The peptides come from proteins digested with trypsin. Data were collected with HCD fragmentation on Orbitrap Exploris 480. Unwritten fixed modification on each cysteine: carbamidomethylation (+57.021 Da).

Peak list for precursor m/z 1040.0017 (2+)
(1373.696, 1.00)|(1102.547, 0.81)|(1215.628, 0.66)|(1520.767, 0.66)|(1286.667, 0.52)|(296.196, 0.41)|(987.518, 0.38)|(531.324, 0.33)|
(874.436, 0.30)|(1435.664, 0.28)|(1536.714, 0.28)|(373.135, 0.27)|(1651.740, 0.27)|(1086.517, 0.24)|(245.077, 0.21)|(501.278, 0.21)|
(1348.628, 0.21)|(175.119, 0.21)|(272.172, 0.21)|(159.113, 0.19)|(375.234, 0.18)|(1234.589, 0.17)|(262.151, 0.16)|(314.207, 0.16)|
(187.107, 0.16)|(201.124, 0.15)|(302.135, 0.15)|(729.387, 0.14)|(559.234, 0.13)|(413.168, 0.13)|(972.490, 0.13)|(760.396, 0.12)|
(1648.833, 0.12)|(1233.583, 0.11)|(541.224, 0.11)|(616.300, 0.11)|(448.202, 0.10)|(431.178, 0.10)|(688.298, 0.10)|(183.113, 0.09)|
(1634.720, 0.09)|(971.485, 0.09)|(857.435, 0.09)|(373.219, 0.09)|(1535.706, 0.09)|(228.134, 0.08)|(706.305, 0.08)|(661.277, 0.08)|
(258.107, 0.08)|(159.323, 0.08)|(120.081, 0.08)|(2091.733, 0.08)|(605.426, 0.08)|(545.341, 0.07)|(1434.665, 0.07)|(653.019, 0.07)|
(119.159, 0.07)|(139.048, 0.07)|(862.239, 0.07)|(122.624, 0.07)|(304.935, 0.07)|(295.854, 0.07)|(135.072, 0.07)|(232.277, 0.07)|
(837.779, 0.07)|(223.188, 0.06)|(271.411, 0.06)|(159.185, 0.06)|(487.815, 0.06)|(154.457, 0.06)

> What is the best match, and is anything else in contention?
SVDEQFSALDLNNDGVLSR - very high

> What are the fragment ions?
120.081,imm(F)
159.113,a2
175.119,y1
183.113,internal-LS-H2O
187.107,b2
201.124,internal-LS
228.134,internal-LN
245.077,internal-DE
258.107,internal-EQ
262.151,y2
302.135,b3
373.135,internal-DEQ
375.234,y3
413.168,b4-H2O
431.178,b4
531.324,y5
541.224,b5-H2O
559.234,b5
688.298,b6-H2O
706.305,b6
760.396,y7
874.436,y8
987.518,y9
1102.547,y10
1215.628,y11
1286.667,y12
1373.696,y13
1520.767,y14
1648.833,y15

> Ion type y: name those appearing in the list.
y1, y2, y3, y5, y7, y8, y9, y10, y11, y12, y13, y14 and y15.

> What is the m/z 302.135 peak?
The peak at m/z 302.135 is the ion b3, which here means the first 3 residues (SVD), charge 1+.

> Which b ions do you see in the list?
b2, b3, b4, b5 and b6.